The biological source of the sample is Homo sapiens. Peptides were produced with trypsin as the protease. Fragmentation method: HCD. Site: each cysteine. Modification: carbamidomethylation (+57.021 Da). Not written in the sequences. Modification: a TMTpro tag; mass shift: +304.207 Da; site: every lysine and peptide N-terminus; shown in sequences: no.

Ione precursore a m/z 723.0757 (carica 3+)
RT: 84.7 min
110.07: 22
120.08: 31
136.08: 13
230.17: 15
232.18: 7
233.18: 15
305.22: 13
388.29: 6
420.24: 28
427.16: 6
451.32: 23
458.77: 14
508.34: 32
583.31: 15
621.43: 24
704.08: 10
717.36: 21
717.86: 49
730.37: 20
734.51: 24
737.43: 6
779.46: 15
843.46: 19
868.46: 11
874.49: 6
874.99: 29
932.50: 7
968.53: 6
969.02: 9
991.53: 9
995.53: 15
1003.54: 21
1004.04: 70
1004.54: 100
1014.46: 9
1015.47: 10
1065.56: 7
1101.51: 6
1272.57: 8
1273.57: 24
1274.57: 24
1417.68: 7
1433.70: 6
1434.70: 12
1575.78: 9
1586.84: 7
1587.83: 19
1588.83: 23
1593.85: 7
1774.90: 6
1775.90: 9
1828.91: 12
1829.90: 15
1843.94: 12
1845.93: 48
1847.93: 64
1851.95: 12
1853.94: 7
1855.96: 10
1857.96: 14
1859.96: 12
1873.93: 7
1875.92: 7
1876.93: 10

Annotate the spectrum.
immonium F 120.08
immonium Y 136.08
intact tag 305.22
b1 420.24
y1 451.32
y2 508.34
b2 583.31
y3 621.43
b9²⁺ 717.36
b3 730.37
y4 734.51
b4 843.46
y12²⁺ 874.49
b9 1433.70

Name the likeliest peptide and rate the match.
DYFLFRDGDILGK
Match confidence: secure, 99%

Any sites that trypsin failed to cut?
1 left uncut: after R6.

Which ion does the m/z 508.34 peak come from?
The peak at m/z 508.34 is the ion y2, which here means the last 2 residues (GK), charge 1+.

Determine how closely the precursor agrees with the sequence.
Theory gives m/z 723.0730; the error is then +3.8 ppm.